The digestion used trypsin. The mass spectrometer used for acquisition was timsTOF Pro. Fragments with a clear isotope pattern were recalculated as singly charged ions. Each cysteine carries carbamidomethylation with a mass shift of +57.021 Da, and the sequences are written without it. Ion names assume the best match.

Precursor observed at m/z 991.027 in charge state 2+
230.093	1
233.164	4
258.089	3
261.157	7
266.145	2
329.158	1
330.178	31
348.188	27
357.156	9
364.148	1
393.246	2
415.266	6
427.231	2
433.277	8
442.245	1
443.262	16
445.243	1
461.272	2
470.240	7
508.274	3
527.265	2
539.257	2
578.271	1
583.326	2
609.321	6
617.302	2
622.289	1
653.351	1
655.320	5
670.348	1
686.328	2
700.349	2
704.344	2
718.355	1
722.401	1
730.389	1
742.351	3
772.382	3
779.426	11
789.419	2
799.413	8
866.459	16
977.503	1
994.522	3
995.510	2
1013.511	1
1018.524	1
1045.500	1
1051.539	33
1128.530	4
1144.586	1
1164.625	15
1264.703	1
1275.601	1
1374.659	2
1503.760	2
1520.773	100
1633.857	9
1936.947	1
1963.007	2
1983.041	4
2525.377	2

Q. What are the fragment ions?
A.
230.093 → internal-PC-CO
233.164 → a2
258.089 → internal-PC
261.157 → b2
330.178 → b3-H2O
348.188 → b3
357.156 → internal-PCV
364.148 → internal-TDF
393.246 → y3
433.277 → a4
443.262 → b4-H2O
461.272 → b4
470.240 → internal-IPCV
508.274 → y4
527.265 → internal-PCVLG
609.321 → y5
655.320 → internal-PCVLGQ
700.349 → b6-H2O
718.355 → b6
722.401 → y6
779.426 → y7
799.413 → b7-H2O
866.459 → y8
994.522 → y9
1051.539 → y10
1164.625 → y11
1503.760 → y14-NH3
1520.773 → y14
1633.857 → y15

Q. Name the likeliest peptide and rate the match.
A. FLSIPCVLGQSGITDFVK, secure

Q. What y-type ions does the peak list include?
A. y3, y4, y5, y6, y7, y8, y9, y10, y11, y14 and y15.

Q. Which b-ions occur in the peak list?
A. b2, b3, b4 and b6.

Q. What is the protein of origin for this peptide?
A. L-lactate dehydrogenase C chain (Ldhc, P00342), residues 288 to 305.

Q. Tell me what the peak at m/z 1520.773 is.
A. The peak at m/z 1520.773 belongs to y14, i.e. the last 14 residues (PCVLGQSGITDFVK), charge 1+.